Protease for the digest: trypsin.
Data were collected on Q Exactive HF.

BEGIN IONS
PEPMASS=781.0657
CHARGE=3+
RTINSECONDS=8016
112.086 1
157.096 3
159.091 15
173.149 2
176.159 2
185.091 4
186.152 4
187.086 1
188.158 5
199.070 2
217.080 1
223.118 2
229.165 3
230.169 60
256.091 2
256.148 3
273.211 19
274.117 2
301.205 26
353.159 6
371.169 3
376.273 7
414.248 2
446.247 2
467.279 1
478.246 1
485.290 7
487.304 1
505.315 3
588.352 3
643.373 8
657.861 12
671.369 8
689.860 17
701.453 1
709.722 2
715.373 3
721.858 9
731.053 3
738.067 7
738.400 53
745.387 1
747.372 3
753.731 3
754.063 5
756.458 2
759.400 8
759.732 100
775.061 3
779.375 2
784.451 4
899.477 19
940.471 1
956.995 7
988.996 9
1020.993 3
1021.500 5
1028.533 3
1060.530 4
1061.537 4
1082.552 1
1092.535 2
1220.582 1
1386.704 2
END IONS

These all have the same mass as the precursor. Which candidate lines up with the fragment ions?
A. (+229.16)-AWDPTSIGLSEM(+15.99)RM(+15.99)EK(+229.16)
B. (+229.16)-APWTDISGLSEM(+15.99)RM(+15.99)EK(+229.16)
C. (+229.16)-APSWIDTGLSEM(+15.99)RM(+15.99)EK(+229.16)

C - (+229.16)-APSWIDTGLSEM(+15.99)RM(+15.99)EK(+229.16). Matches (b and y ions) = 6 for A, 6 for B and 12 for C.

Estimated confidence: near certain, 99%
Fragment annotation:
* 112.086 = Imm-R-NH3
* 159.091 = Imm-W
* 230.169 = whole tag
* 273.211 = a1
* 301.205 = b1
* 353.159 = int. PSW-H2O
* 371.169 = int. PSW
* 376.273 = y1
* 446.247 = y5-CH4SO 2+
* 467.279 = b3-H2O
* 478.246 = y5 2+
* 485.290 = b3
* 487.304 = y2-H2O
* 505.315 = y2
* 588.352 = y3-CH4SO
* 643.373 = a4
* 671.369 = b4
* 689.860 = y10-CH4SO 2+
* 721.858 = y10 2+
* 747.372 = y11-CH4SO 2+
* 756.458 = a5
* 759.732 = precursor-CH4SO 3+
* 775.061 = precursor-H2O 3+
* 779.375 = y11 2+
* 784.451 = b5
* 899.477 = b6
* 988.996 = y15-CH4SO 2+
* 1020.993 = y15 2+
* 1021.500 = y15 2+ 13C
* 1386.704 = b11